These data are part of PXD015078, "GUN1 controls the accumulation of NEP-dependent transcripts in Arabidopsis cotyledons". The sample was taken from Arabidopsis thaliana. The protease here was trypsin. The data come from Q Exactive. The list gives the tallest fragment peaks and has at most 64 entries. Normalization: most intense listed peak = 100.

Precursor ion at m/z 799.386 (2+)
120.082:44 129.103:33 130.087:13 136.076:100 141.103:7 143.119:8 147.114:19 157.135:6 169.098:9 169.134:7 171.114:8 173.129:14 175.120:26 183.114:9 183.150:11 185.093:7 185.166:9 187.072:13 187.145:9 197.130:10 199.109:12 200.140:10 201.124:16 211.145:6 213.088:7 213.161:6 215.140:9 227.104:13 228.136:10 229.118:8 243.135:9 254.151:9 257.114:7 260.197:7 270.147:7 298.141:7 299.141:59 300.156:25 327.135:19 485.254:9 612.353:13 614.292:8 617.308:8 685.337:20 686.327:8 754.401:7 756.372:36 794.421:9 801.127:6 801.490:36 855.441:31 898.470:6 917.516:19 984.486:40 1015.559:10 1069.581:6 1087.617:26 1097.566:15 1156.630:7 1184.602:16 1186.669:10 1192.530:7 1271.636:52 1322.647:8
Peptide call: YYSSLEVAAEYFR - confident
PTMs: none; Matched intensity: 53%; Bond coverage: 9 of 12; Precursor neutral mass: 1596.757 Da
Peak assignments: 136.076 is imm. Y, 299.141 is a2, 1271.636 is y11, 120.082 is imm. F, 756.372 is y6, 855.441 is y7, 175.120 is y1, 300.156 is int(EVA), 685.337 is y5, 327.135 is b2, 201.124 is int(SL), 1184.602 is y10, 1097.566 is y9, 173.129 is int(SL-CO), 485.254 is y3, 243.135 is int(LE), 215.140 is int(LE-CO), 183.114 is int(SL-H2O), 229.118 is int(EV), 143.119 is int(VA-CO), 614.292 is b5, 171.114 is int(VA)